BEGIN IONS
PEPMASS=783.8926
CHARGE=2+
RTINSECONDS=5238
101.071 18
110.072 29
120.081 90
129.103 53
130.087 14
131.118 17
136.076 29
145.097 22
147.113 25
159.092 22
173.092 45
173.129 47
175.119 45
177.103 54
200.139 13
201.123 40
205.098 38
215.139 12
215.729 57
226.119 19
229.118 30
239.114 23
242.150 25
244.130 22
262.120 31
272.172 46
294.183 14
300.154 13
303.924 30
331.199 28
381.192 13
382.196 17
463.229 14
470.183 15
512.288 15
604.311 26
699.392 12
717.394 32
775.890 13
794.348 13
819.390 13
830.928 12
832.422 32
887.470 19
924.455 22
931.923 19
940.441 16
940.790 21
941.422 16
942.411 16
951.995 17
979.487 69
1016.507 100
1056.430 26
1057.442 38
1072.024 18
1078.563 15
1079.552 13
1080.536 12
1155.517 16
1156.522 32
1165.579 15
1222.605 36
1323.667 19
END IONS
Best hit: TAATGSVFDISNLDR
How sure: confident, 99%
Runners-up: nothing close
Elemental formula: C66H107N19O25 | Monoisotopic mass: 1565.7686 Da | Backbone bonds with an ion: 10 of 14 | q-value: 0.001 | Order not fixed by the main ion series: T1-A2, S11-D14
Ion assignments:
120.08	F immonium
145.10	a2
173.09	b2
175.12	y1
226.12	b3-H2O
244.13	b3
604.31	y5
699.39	y6-H2O
717.39	y6
832.42	y7
979.49	y8
1078.56	y9
1165.58	y10
1222.61	y11
1323.67	y12

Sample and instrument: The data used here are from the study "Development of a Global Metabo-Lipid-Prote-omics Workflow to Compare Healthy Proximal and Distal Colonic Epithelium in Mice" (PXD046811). The specimen is from Mus musculus. Sample details: genotype: wild type; health: healthy. Proteins were digested with trypsin. Which instrument and fragmentation? Q Exactive HF-X and HCD.